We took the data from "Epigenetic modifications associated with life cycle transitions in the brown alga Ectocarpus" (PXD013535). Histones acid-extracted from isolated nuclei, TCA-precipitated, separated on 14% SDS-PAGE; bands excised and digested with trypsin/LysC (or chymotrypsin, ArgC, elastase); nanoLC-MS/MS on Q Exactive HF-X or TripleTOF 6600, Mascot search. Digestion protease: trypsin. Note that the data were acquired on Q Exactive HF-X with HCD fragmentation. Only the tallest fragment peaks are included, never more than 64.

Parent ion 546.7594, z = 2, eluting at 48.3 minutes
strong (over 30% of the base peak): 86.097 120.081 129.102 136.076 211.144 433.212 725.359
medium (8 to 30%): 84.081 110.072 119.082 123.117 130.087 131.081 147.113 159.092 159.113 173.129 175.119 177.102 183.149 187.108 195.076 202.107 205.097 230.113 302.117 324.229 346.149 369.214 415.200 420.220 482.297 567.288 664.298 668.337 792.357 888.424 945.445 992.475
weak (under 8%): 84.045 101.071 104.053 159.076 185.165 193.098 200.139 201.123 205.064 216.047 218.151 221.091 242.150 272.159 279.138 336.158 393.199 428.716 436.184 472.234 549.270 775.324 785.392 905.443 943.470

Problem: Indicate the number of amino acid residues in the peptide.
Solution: Length: 10 residues.

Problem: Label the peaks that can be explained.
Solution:
120.081  F immonium
136.076  Y immonium
175.119  y1
177.102  a2
205.097  b2
420.220  y4
567.288  y5
668.337  y6
725.359  y7
888.424  y8
945.445  y9

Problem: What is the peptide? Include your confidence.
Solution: FGYGTFGSTR (confidence 0.99)

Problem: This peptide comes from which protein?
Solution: NAD(P)-binding domain-containing protein (Esi_0040_0014, D7G0B1), residues 223 to 232.